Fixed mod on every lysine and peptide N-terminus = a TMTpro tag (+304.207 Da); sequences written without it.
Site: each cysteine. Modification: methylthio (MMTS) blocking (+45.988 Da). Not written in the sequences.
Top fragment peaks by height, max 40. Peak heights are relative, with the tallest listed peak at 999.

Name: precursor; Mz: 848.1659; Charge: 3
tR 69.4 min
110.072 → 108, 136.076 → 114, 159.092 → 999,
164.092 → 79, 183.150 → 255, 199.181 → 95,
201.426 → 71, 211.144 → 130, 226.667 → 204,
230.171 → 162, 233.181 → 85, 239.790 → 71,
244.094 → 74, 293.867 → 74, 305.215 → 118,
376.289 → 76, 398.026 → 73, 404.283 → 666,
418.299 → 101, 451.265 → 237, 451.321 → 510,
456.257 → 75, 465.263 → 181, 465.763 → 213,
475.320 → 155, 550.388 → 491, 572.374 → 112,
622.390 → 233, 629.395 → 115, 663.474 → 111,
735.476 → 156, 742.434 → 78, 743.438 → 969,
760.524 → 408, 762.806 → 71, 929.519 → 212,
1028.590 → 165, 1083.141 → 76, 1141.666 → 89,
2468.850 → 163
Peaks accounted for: 451.321 [y1]; 550.388 [y2]; 663.474 [y3]; 760.524 [y4]; 404.283 [b1]; 572.374 [b3]; 629.395 [b4]; 743.438 [b5]; 929.519 [b6]; 1028.590 [b7]; 1141.666 [b8]; 376.289 [a1]; 183.150 [int. PI-CO]; 211.144 [int. PI]; 244.094 [int. DQ]; 159.092 [imm W]; 305.215 [tag ion]
Putative IDs:
1) VPAGNWVLIEGVDQPIVK (99%)
Calculated mass: 2541.4816 Da | Matched intensity: 66% | Protein's organism: Homo sapiens | Observed mass: 2541.476 Da

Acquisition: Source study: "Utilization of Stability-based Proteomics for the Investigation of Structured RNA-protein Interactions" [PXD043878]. Sample species: Homo sapiens. Sample details: strain: LNCaP; material: nuclear lysate. Protease for the digest: trypsin. Instrument: Orbitrap Exploris 480, HCD.